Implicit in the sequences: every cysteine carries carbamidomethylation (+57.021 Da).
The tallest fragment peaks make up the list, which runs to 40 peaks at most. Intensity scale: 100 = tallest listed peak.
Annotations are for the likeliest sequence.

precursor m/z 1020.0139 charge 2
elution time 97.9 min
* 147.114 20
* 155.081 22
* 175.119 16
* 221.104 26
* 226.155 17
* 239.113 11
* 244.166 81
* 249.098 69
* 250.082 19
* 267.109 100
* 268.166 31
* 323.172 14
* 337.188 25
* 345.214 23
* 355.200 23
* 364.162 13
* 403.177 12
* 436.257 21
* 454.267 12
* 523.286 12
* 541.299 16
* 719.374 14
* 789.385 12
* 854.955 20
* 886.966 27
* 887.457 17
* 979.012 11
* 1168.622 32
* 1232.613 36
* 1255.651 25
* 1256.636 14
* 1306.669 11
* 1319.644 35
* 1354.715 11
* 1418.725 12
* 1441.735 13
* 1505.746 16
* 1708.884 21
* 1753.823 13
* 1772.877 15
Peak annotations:
147.114,y1+ +K
244.166,y2+ +P
345.214,y3+ +T
719.374,y6+ +NM(+15.99)L
1232.613,y11+
1319.644,y12+ +S
1418.725,y13+ +V
1505.746,y14+ +S
1772.877,y17+ +PGL
886.966,y17++
267.109,b2+ +EH
364.162,b3+ +P
226.155,y2-H2O+
1168.622,y11-CH4SO+
1255.651,y12-CH4SO+
1354.715,y13-CH4SO+
854.955,y17-CH4SO++
249.098,b2-H2O+
403.177,b4-H2O+
789.385,b8-H2O+
239.113,a2+
155.081,internal PG
268.166,internal PGL
355.200,internal PGLS
454.267,internal PGLSV
541.299,internal PGLSVS
Peptide call: EHPGLSVSPTLSDNM(+15.99)LTPK (high, 99%)
Mods: oxidation on M15 | Calculated mass: 2038.0041 Da | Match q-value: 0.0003 | Taxon: Caenorhabditis elegans | Precursor neutral mass: 2038.013 Da | Residues whose order the peaks leave open: E1-H2, G4-L5, P9-D13, N14-L16

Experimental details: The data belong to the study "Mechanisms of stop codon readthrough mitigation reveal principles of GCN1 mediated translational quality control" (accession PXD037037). The study's record names Caenorhabditis elegans and Homo sapiens. Peptides were generated by digestion with trypsin. Fragmentation by HCD; spectra measured on Q Exactive HF.